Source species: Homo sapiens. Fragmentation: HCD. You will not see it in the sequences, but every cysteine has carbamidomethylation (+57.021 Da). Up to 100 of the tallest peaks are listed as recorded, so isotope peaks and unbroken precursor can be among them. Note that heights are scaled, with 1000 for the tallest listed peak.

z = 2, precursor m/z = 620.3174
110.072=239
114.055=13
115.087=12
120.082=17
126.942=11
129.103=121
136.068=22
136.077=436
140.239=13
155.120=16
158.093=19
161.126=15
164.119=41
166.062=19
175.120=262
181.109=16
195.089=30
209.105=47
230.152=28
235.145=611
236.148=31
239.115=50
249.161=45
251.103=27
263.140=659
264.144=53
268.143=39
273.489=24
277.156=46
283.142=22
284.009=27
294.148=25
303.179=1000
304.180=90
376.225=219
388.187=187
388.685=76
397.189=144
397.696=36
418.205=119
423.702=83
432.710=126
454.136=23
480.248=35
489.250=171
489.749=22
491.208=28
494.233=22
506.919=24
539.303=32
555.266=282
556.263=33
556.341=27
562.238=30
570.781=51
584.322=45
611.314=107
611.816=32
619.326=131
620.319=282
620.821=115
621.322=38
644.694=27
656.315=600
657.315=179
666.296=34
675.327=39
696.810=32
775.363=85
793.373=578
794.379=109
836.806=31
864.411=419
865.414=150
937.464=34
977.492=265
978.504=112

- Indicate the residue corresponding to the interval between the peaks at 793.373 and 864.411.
  Taking the difference yields 71.038, in agreement with alanine (A), residue mass 71.037.

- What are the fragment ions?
  175.120 y1+, 303.179 y3+, 418.205 y4+, 555.266 y5+, 656.315 y6+, 793.373 y7+, 397.189 y7++, 864.411 y8+, 432.710 y8++, 977.492 y9+, 489.250 y9++, 570.781 y10++, 263.140 b2+, 376.225 b3+, 584.322 b5+, 937.464 b8+, 158.093 y1-NH3+, 775.363 y7-H2O+, 388.187 y7-H2O++, 423.702 y8-H2O++, 480.248 y9-H2O++, 235.145 a2+, 611.314 precursor-H2O++, 620.319 precursor++, 181.109 int. AH-CO, 209.105 int. AH, 239.115 int. HT, 249.161 int. YL-CO, 277.156 int. YL, 110.072 immonium H, 136.077 immonium Y, 236.148 a2+ isotope, 264.144 b2+ isotope, 304.180 y3+ isotope, 388.685 y7-H2O++ isotope, 489.749 y9++ isotope, 611.816 precursor-H2O++ isotope, 620.821 precursor++ isotope, 621.322 precursor++ 2nd isotope, 657.315 y6+ isotope, 794.379 y7+ isotope, 865.414 y8+ isotope

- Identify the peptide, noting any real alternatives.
  * VYLAHTHDGAR 0.99